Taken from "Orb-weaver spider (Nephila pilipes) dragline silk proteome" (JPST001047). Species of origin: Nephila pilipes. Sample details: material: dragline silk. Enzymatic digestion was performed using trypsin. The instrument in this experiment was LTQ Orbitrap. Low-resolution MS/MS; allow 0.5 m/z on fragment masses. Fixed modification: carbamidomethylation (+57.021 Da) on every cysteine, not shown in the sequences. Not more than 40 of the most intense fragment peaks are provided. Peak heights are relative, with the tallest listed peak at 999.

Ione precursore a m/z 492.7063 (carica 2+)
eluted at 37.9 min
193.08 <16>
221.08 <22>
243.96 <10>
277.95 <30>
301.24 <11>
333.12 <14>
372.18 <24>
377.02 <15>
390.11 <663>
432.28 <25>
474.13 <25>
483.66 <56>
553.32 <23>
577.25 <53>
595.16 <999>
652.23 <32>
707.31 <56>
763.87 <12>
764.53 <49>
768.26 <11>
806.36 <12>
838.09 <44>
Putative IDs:
* GYGPGYGGEGA | very high
Mods: none | Matched intensity: 96% | Cleavages seen: 6 of 10 | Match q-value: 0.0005 | Specificity: one end was not made by the enzyme
Fragment annotation: y4 = 333.12; y5 = 390.11; y6 = 553.32; y8 = 707.31; y9 = 764.53; b2 = 221.08; b3 = 277.95; b5 = 432.28; b6 = 595.16; b7 = 652.23; b9 = 838.09; y5-H2O = 372.18; b6-H2O = 577.25; a2 = 193.08; parent-H2O^2 = 483.66